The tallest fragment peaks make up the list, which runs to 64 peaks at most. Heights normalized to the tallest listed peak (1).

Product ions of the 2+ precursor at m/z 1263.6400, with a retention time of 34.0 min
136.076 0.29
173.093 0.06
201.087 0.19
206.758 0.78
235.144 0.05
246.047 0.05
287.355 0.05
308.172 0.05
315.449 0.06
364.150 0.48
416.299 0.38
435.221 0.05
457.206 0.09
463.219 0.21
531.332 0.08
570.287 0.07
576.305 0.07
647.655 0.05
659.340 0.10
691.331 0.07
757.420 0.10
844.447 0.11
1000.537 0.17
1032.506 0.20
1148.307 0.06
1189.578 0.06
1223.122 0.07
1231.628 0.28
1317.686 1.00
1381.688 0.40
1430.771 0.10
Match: AEYVIDNNLLPHM(+15.99)GVSPEDRIK
How sure: 0.99
Modified residues: oxidation on M13 | Elemental formula: C110H176N30O36S | Mass error: +2.8 ppm | Explained intensity: 70% | Cleavages seen: 12 of 21 | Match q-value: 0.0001 | Protein match: DNA-directed RNA polymerase subunit beta (PF1564, Q8U0M3) | Location: 291-312 | Observed mass: 2525.265 Da | Order not shown by the fragments: A1-E2, N7-L9, P11-M13, G14-V15, P17-E18, R20-K22
Identified fragments: 416.299: y3, 531.332: y4, 757.420: y6, 844.447: y7, 1000.537: y9, 1381.688: y12, 201.087: b2, 364.150: b3, 463.219: b4, 576.305: b5, 691.331: b6, 1032.506: b9, 1317.686: y12-CH4SO, 1430.771: y13-CH4SO, 173.093: a2, 435.221: a4, 457.206: internal IDNN, 136.076: immonium Y

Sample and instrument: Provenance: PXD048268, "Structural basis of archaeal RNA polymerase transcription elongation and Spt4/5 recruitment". Organism of origin: Pyrococcus furiosus. Recorded for this sample: material: His-tag affinity eluate from cell lysate; genotype: His-tagged rpoD (RNA polymerase subunit D); treatment: pulldown bait: His-tagged RNA polymerase; time: 12 hours growth; medium: half-strength SME with yeast extract, peptone, pyruvate; setting: 95 °C, anaerobic. The digest was prepared with trypsin. The instrument used was Q Exactive HF.